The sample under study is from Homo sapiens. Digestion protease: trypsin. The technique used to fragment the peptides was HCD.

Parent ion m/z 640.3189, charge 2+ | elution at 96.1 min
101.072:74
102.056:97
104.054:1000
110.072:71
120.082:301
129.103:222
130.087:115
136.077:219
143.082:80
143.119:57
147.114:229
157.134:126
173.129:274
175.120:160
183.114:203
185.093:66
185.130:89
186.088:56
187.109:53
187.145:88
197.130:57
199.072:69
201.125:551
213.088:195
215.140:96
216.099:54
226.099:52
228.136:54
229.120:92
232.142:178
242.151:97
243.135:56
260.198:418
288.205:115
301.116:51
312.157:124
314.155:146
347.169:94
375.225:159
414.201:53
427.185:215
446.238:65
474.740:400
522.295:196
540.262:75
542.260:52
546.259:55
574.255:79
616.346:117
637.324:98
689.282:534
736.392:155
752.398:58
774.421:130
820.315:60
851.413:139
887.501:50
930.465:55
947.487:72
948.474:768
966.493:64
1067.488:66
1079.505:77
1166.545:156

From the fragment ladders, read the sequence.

Charge 2+ and m/z 640.3189 put the neutral mass of the precursor at 1278.623 Da.

y series, C-terminal residue first, counted from water plus a proton (19.018):
y1 147.114: +128.096 = K
y2 260.198: +113.084 = L/I
y3 375.225: +115.027 = maybe D
y4 522.295: +147.070 = F
y5 637.324: +115.029 = D
y6 736.392: +99.068 = V
y7 851.413: +115.021 = D
y8 948.474: +97.061 = P
y9 1079.505: +131.031 = M
y10 1166.545: +87.040 = S
Between the last y ion and the whole peptide (MH+): 113.09 = L/I

The steps fix LSMPDVDF[115.027 Da]LK, where a mass stands for residues that they leave open. L stands for leucine or isoleucine, which have the same mass.

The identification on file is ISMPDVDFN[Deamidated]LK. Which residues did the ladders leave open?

Gap 115.027 -> N[Deamidated] (115.027)
The whole peptide comes to 1278.617 Da, against 1278.623 measured.

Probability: 99%
Peak assignments:
104.054,M immonium
120.082,F immonium
129.103,y(1)-H2O
130.087,y(1)-NH3
147.114,y(1)
173.129,a(2)
183.114,b(2)-H2O
185.093,PD-CO internal
201.125,b(2)
213.088,PD internal
229.120,N[Deamidated]L internal
260.198,y(2)
312.157,PDV internal
314.155,b(3)-H2O
375.225,y(3)
427.185,PDVD internal
474.740,y(8)²⁺
522.295,y(4)
540.262,y(9)²⁺
574.255,PDVDF internal
637.324,y(5)
689.282,PDVDFN[Deamidated] internal
736.392,y(6)
851.413,y(7)
930.465,y(8)-H2O
948.474,y(8)
1079.505,y(9)
1166.545,y(10)